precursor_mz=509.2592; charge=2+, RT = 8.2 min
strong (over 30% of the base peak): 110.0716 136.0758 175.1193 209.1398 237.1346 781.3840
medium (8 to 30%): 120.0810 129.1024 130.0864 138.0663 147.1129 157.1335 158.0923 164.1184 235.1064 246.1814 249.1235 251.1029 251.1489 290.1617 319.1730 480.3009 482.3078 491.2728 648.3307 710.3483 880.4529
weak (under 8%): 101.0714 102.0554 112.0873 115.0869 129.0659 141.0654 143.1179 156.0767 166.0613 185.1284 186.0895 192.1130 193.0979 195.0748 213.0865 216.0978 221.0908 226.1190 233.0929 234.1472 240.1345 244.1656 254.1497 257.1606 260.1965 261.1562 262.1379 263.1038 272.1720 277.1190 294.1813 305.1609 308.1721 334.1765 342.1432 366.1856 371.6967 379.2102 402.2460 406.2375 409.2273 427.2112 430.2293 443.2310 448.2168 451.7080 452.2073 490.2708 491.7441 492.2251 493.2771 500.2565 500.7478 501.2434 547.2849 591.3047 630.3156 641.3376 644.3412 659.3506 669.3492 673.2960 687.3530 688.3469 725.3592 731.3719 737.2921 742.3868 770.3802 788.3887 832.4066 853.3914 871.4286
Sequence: HVAYVEGSR 99%
PTMs: none; Formula: C44H68N14O14; Mass error: -0.1 ppm; Bond coverage: 7 of 8; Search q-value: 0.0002; Taxon: Homo sapiens; Observed mass: 1016.504 Da; Order not fixed by the main ion series: G7-S8
Fragment ions:
175.1193 y1
319.1730 y3
448.2168 y4
547.2849 y5
710.3483 y6
781.3840 y7
880.4529 y8
237.1346 b2
308.1721 b3
158.0923 y1-NH3
216.0978 y4-NH3^2
290.1617 b3-H2O
209.1398 a2
500.2565 precursor-H2O^2
500.7478 precursor-NH3^2
235.1064 internal AY
334.1765 internal VAY
102.0554 imm. E
110.0716 imm. H
112.0873 imm. R-NH3
136.0758 imm. Y

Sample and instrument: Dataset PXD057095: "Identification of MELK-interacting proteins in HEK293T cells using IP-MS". Origin (species): Homo sapiens. Protein cleavage by trypsin. The instrument in this experiment was Q Exactive HF; ions were fragmented by HCD.